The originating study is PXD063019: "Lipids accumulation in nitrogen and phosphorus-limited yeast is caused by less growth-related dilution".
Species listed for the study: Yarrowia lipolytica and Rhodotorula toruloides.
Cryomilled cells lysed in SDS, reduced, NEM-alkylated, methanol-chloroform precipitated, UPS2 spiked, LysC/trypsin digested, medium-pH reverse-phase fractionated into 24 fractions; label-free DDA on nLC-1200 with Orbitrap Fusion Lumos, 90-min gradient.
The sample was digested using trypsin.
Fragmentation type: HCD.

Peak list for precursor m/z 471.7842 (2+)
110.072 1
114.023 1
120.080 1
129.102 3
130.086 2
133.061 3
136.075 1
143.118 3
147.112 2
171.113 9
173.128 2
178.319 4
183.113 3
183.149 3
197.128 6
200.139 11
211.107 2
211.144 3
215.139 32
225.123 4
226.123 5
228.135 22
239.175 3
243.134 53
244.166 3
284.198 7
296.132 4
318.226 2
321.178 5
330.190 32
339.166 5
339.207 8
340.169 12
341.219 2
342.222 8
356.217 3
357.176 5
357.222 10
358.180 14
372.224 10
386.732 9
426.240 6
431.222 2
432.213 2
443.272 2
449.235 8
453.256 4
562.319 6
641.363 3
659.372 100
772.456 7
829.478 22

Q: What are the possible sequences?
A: LGLPLQSSK
ID confidence: firm

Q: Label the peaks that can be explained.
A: 659.372 [y6], 330.190 [y6(2+)], 829.478 [y8], 386.732 [y7(2+)], 171.113 [b2], 449.235 [y4], 772.456 [y7], 284.198 [b3], 562.319 [y5], 321.178 [y3], 225.123 [y4(2+)], 143.118 [a2], 641.363 [y6-18], 129.102 [y1-18], 211.144 [internal-LP], 183.149 [internal-LP-28], 432.213 [y4-17], 431.222 [y4-18], 130.086 [y1-17], 147.112 [y1]

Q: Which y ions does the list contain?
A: y1, y3, y4, y5, y6, y7 and y8.

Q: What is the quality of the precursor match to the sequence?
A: The m/z should be 471.7846 in theory, so the error is -0.8 ppm.